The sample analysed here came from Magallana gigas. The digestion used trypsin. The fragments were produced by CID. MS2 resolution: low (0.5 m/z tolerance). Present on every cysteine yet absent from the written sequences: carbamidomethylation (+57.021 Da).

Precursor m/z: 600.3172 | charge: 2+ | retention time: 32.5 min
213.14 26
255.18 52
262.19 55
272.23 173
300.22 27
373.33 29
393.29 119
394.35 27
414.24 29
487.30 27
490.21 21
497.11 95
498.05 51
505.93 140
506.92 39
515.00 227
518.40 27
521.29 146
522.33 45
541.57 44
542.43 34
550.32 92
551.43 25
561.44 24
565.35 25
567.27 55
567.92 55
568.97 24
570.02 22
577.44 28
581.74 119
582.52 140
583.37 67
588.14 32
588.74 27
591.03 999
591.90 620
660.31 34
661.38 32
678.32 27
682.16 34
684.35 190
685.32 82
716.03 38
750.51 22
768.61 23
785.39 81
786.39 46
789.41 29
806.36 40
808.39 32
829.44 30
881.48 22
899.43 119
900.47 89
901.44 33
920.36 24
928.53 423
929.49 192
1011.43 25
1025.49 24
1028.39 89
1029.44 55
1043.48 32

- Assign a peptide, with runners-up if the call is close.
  {"RDPNQAFVPR": "very likely, 95%"}

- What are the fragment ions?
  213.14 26 ?
255.18 52 ?
262.19 55 ?
272.23 173 y2 or b2
300.22 27 ?
373.33 29 ?
393.29 119 ?
394.35 27 ?
414.24 29 ?
487.30 27 ?
490.21 21 ?
497.11 95 ?
498.05 51 ?
505.93 140 ?
506.92 39 ?
515.00 227 ?
518.40 27 y4
521.29 146 ?
522.33 45 ?
541.57 44 ?
542.43 34 ?
550.32 92 ?
551.43 25 ?
561.44 24 ?
565.35 25 ?
567.27 55 ?
567.92 55 ?
568.97 24 ?
570.02 22 ?
577.44 28 ?
581.74 119 ?
582.52 140 ?
583.37 67 ?
588.14 32 ?
588.74 27 ?
591.03 999 precursor-H2O 2+
591.90 620 ?
660.31 34 ?
661.38 32 ?
678.32 27 ?
682.16 34 ?
684.35 190 ?
685.32 82 ?
716.03 38 ?
750.51 22 ?
768.61 23 ?
785.39 81 ?
786.39 46 ?
789.41 29 ?
806.36 40 ?
808.39 32 ?
829.44 30 b7
881.48 22 ?
899.43 119 ?
900.47 89 ?
901.44 33 ?
920.36 24 ?
928.53 423 y8
929.49 192 y8 isotope
1011.43 25 ?
1025.49 24 ?
1028.39 89 ?
1029.44 55 ?
1043.48 32 y9

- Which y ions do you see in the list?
  y4, y8 and y9.